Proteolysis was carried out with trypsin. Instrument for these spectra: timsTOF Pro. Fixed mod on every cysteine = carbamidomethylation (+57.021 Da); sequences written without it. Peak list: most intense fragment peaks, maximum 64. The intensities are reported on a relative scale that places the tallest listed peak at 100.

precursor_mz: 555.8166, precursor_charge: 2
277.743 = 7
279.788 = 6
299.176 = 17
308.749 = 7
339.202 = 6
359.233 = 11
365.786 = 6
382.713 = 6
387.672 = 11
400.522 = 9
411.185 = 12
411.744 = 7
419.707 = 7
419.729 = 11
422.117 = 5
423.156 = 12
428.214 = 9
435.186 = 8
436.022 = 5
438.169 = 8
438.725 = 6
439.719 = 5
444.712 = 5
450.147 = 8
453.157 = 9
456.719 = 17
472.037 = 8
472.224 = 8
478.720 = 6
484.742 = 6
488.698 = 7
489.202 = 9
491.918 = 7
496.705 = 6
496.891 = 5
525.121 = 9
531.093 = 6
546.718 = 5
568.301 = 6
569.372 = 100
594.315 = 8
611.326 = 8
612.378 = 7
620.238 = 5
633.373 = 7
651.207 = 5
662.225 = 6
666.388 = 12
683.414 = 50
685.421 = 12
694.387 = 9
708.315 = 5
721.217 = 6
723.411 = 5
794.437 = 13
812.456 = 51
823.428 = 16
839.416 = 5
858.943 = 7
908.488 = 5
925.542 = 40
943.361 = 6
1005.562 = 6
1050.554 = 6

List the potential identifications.
1) ANLENPLRLA (99%)

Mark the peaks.
359.23 (y3+); 569.37 (y5+); 683.41 (y6+); 812.46 (y7+); 925.54 (y8+); 428.21 (b4+); 908.49 (b8+); 666.39 (y6-NH3+); 794.44 (y7-H2O+); 411.19 (b4-NH3+)

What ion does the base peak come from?
That's y5+ at m/z 569.372, in other words the last 5 residues (PLRLA), charge 1+.

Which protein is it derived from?
Pyruvate dehydrogenase protein X component (PDHX, P22439), residues 492 to 501.

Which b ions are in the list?
b4 and b8.

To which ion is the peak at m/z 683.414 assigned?
For m/z 683.414, the assignment is y6+: the last 6 residues (NPLRLA), charge 1+.